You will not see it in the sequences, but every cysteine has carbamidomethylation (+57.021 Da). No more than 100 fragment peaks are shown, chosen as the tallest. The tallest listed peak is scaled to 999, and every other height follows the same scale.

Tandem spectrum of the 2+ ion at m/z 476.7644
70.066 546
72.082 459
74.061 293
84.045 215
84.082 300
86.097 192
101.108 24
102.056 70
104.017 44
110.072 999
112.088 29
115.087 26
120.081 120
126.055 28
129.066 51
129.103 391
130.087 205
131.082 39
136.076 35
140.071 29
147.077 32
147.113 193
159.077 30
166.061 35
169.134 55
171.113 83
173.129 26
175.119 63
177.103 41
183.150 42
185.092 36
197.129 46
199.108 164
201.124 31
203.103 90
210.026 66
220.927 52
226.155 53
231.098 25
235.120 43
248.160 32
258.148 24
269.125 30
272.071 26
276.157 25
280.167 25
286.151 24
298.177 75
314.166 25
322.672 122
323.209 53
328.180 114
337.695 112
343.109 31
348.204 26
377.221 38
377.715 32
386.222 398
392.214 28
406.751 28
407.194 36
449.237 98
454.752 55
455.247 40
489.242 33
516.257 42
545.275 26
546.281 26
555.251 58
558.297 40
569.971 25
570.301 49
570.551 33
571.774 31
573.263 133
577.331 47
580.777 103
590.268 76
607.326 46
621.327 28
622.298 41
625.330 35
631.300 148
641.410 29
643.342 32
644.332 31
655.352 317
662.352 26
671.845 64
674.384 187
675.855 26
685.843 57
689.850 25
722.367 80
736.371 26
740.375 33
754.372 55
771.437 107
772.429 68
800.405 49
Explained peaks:
- 70.066: immonium P
- 72.082: immonium V
- 74.061: a1
- 112.088: immonium R-NH3
- 171.113: a2
- 175.119: y1
- 199.108: b2
- 280.167: b3-H2O
- 298.177: b3
- 328.180: y7(2+)
- 377.221: b4-H2O
- 377.715: y8(2+)
- 558.297: y6
- 655.352: y7
Suggested sequence: TPVPSAAGPR (85%)
Formula: C41H69N13O13; Error: +0.5 ppm; From protein: Vta1 C-terminal domain-containing protein (Esi_0168_0065, D8LGK2); Protein positions: 86-95; Measured neutral mass: 951.514 Da
Another precursor seems to contribute: TEREGVGFNRDPIHPPKGSGTK, 5+, precursor 476.65. Ions: y1 147.113, b2 231.098, y2 248.160, y4 392.214, y5 449.237, b5 573.263, y6 577.331, y7 674.384, y8 771.437

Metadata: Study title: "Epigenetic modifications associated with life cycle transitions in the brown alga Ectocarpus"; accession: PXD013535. The sample was taken from Ectocarpus siliculosus. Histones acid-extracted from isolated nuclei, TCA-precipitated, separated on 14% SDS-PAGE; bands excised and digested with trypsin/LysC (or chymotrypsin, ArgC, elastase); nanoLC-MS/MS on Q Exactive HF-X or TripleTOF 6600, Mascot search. Experimental condition: strain: Ec32; material: histones from isolated nuclei; extract: acid-extracted histones, SDS-PAGE gel band, protease digest. The protease used was trypsin. Data were collected with HCD fragmentation on Q Exactive HF-X.